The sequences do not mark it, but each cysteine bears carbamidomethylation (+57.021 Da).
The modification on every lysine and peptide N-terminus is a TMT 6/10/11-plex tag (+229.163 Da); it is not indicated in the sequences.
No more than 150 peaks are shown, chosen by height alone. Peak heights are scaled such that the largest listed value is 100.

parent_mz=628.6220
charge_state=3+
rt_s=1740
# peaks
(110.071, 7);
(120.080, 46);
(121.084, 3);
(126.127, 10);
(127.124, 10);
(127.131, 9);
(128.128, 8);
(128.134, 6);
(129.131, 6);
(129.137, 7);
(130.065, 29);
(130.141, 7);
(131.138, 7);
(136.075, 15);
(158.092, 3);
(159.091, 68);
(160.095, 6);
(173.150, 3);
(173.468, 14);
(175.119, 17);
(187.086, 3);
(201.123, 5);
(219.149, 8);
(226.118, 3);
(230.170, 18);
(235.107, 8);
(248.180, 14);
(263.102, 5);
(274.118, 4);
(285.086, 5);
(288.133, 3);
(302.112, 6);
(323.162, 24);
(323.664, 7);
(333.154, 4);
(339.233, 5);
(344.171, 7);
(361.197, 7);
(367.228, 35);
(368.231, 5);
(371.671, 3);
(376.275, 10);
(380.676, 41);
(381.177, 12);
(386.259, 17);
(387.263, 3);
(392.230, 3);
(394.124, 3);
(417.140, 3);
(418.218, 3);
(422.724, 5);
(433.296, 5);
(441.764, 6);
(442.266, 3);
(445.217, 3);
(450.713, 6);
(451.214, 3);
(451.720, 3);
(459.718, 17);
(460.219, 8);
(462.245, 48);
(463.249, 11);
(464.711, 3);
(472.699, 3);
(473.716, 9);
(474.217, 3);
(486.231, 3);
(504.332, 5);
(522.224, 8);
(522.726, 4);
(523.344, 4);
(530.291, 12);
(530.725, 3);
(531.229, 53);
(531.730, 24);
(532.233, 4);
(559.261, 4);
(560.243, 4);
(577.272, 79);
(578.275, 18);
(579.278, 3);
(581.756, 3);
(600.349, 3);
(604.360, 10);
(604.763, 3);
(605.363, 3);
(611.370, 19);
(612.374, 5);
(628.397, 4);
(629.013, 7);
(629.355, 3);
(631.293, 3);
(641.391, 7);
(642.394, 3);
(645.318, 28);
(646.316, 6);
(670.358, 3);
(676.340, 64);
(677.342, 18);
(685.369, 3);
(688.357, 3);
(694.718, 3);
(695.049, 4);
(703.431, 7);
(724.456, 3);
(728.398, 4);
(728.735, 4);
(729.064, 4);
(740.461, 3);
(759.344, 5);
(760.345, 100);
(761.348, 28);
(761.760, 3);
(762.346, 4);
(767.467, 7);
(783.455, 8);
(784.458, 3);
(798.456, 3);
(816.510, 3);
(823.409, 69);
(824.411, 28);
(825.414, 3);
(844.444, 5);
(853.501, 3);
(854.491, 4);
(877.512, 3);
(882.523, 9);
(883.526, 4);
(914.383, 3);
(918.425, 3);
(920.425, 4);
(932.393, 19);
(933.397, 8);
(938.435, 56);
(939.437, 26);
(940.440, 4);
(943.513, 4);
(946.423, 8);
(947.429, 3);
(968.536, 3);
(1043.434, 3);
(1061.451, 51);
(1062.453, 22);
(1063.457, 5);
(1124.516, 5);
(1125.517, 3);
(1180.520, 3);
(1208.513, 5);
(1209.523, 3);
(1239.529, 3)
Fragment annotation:
y1 +R 175.119
y2 +W 361.197
y3 +T 462.245
y4 +D 577.272
y5 +V 676.340
y6 +F 823.409
y7 +D 938.435
y8 +W 1124.516
y9 +D 1239.529
b1 +H 367.228
b2 +Y 530.291
b3 +D 645.318
b3^2+ 323.162
b4 +D 760.345
b4^2+ 380.676
b5 +W 946.423
b5^2+ 473.716
b6 +D 1061.451
b6^2+ 531.229
b7 +F 1208.513
b7^2+ 604.763
y1-17 158.092
y2-17 344.171
y3-17 445.217
y4-18 559.261
y4-17 560.243
y7-18 920.425
b4-18^2+ 371.671
b5-18^2+ 464.711
b6-18 1043.434
b6-18^2+ 522.224
a1 339.233
a5 918.425
a7 1180.520
int DF-28 235.107
int DF 263.102
int DW-28 274.118
int TW 288.133
int DW 302.112
int YDD 394.124
int DDW 417.140
imm. H 110.071
imm. F 120.080
imm. Y 136.075
imm. W 159.091
cleaved tag 230.170
reporter ion 126.127
reporter ion 127.124
reporter ion 127.131
reporter ion 128.128
reporter ion 128.134
reporter ion 129.131
reporter ion 129.137
reporter ion 130.141
reporter ion 131.138
imm. F M+1 121.084
imm. W M+1 160.095
b3^2+ M+1 323.664
b1 M+1 368.231
b4^2+ M+1 381.177
y3 M+1 463.249
b5^2+ M+1 474.217
b6-18^2+ M+1 522.726
b6^2+ M+1 531.730
b6^2+ M+2 532.233
y4 M+1 578.275
y4 M+2 579.278
b3 M+1 646.316
y5 M+1 677.342
b4 M+1 761.348
b4 M+2 762.346
y6 M+1 824.411
y6 M+2 825.414
y7 M+1 939.437
y7 M+2 940.440
b5 M+1 947.429
b6 M+1 1062.453
b6 M+2 1063.457
y8 M+1 1125.517
b7 M+1 1209.523
Best hit: HYDDWDFVDTWR [99%]
Elemental formula: C85[13C]4H115N20[15N]O25; Precursor error: -1.9 ppm; Bonds covered: 11 of 11; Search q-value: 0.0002; Precursor neutral mass: 1882.844 Da; Stretches of unproven order: none

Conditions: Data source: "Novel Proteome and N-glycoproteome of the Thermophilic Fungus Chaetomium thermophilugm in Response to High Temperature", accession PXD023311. Source organism: Thermochaetoides thermophila. Cleavage enzyme: trypsin. Precursors were fragmented using HCD; instrument: Q Exactive Plus.